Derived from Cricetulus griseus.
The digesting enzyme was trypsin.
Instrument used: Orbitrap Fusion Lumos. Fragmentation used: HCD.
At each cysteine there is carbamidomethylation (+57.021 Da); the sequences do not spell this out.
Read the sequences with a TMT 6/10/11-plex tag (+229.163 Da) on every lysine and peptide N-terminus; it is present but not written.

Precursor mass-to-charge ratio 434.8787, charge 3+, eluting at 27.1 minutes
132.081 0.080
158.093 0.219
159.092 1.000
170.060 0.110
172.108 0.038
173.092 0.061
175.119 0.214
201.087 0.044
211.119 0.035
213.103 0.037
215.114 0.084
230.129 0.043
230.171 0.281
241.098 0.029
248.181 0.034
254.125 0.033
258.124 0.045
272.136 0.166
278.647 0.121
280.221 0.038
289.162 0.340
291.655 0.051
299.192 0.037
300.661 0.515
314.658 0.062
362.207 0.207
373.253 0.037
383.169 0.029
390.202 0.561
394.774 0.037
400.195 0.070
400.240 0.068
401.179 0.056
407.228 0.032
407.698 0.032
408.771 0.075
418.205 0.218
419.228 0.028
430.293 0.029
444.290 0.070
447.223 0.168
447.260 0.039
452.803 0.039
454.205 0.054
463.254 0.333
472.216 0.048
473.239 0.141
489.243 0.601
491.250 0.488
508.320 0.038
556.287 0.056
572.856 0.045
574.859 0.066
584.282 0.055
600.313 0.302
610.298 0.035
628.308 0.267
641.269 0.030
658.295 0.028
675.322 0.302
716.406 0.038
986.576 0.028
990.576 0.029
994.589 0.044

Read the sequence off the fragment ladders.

Taking the precursor at m/z 434.8787 with its charge of 3+, we get a neutral mass of 1301.614 Da.

Beginning at water plus a proton (19.018), read the y ions from the C-terminus:
y1 175.119: +156.101 = R
y(n) 289.162: +114.043 = a gap consistent with N, or G + G
y(n) 418.205: +129.043 = E
y(n) 489.243: +71.038 = A
y(n) 675.322: +186.079 = W
From the final y ion to the whole peptide (MH+): 627.30 = a gap (residues unknown)

The b-ion series, read from the N-terminus, with a start of 1.007 (one proton):
b1 390.202: +389.195 = C(+57.02) with the terminal +229.16
b2 491.250: +101.048 = T
b3 628.308: +137.058 = H

That gives CTHWAE<114.043>R; these steps do not settle the rest.

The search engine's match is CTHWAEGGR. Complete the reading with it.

Gap 114.043 -> GG (114.043)
Whole peptide: calculated 1301.614 Da, measured 1301.614.

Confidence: 99%
Matched peaks: imm. W 159.092, y5 489.243, b1 390.202, b2 491.250, y3 289.162, a2 463.254, y6 675.322, a3 600.313, cleaved tag 230.171, b3 628.308, y1-17 158.093, y4 418.205, y1 175.119, a1 362.207, y3-17 272.136, b2-18 473.239, y2-17 215.114, y4-18 400.195, b3^2 314.658, int. AE-28 173.092, y4-17 401.179, y5-17 472.216, int. WA 258.124, int. AE 201.087, int. WA-28 230.129, b3-18 610.298, b4^2 407.698, y6-17 658.295